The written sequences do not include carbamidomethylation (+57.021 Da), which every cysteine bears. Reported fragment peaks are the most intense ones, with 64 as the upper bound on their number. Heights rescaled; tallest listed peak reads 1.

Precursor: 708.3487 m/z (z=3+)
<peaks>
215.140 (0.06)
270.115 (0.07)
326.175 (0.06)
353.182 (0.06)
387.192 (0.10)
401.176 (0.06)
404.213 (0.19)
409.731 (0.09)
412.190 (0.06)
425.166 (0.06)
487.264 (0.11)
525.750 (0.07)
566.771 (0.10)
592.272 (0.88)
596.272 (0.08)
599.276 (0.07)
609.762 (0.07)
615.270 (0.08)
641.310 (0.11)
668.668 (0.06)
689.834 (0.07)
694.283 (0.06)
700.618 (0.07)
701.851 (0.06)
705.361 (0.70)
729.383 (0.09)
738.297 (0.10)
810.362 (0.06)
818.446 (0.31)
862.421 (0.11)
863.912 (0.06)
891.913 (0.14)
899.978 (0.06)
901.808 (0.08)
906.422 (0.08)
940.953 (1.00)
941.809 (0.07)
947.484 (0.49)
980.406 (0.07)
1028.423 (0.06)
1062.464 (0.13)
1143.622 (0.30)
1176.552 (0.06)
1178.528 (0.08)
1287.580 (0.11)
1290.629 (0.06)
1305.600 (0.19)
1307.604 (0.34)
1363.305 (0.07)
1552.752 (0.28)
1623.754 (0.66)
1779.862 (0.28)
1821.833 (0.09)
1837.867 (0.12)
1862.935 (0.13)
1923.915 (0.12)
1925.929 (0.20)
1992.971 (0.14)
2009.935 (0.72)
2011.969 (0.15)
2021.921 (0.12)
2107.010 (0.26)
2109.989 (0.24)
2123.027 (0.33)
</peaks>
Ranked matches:
  IETGVANTGDPVEIIGMGAEK with a sodium ion in place of a proton (+21.982 Da) (unlocalised) (prob. 0.90)
Protein match: Elongation factor Tu (tuf, A5FIJ9)
Position in protein: 232-252
Protein's organism: Flavobacterium johnsoniae
Precursor neutral mass: 2122.024 Da
Assigned peaks: 215.140 (a2); 326.175 (b3-H2O); 353.182 (y7++); 387.192 (y4-NH3); 404.213 (y4); 409.731 (y8++); 592.272 (y6); 705.361 (y7); 818.446 (y8); 940.953 (y19++); 947.484 (y9); 1143.622 (y11); 1176.552 (b12); 1287.580 (b13-H2O); 1305.600 (b13); 1552.752 (y15); 1623.754 (y16); 1779.862 (y18); 2009.935 (y20); 2123.027 (parent)

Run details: Origin (species): Flavobacterium johnsoniae. Enzymatic digestion was performed using trypsin. The instrument used was timsTOF Pro.